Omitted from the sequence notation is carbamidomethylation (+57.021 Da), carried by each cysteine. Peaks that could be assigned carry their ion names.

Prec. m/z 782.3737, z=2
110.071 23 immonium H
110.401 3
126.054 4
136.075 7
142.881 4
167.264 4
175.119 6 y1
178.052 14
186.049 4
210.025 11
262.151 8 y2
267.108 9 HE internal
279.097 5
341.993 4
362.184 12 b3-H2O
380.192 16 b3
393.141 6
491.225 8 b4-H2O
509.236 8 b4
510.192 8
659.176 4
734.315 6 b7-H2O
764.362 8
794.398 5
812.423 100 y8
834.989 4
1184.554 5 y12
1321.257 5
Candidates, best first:
* EIHEAGDPPAGVESR	0.90
Mods: none | Calculated monoisotopic mass: 1562.7325 Da | Mass error: +0.2 ppm | Intensity explained: 67% | Cleavages seen: 5 of 14 | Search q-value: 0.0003 | Source protein: Testis-specific serine kinase substrate (Tsks, O54887)

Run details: Biological source: Mus musculus. The sample: strain: C57BL/6J; material: testis; time: 8 weeks of age; extract: calmodulin immunoprecipitation eluate. Protein cleavage by trypsin. Instrument of acquisition: Q Exactive HF. The software merged each recognised isotope cluster into one peak at charge 1.